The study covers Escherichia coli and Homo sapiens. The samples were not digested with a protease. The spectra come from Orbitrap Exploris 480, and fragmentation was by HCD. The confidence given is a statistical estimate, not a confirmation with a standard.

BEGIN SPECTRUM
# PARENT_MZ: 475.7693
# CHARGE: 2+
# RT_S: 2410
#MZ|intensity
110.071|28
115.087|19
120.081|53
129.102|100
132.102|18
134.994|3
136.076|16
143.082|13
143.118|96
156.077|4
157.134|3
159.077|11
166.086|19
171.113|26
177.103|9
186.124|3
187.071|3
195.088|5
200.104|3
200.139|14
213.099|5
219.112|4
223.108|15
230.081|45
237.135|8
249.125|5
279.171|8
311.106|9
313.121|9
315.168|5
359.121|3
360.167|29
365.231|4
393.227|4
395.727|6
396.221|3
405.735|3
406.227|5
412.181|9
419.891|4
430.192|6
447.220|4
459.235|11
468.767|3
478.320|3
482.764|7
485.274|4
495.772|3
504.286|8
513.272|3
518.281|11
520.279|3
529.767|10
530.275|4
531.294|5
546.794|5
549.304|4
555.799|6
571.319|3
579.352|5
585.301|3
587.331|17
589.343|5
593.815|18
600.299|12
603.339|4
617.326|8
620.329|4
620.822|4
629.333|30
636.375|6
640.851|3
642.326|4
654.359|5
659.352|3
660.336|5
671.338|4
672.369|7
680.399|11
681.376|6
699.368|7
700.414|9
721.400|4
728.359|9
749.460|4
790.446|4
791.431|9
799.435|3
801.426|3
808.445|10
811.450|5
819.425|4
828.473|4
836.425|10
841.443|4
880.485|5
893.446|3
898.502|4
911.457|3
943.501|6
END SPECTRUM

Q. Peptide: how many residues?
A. Length: 9 residues.

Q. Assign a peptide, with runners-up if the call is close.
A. AAQTKATFL - very strong, 99%

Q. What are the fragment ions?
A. a2 at 115.087, immonium F at 120.081, y1 at 132.102, b2 at 143.082, y2 at 279.171, y7-H2O++ at 395.727, y7-NH3++ at 396.221, b6 at 571.319, y5 at 579.352, b7-H2O at 654.359, b7 at 672.369, y6 at 680.399, y7-H2O at 790.446, y7-NH3 at 791.431, b8-H2O at 801.426
Likely interfering peptide: GLAKDDQLKVHGF (3+, m/z 476.59): y1 at 166.086, b2 at 171.113, y2 at 223.108, y3 at 360.167, y4 at 459.235, b5 at 485.274, y5 at 587.331, b6 at 600.299, y6 at 700.414, b7 at 728.359, y7 at 828.473, b8 at 841.443, y8 at 943.501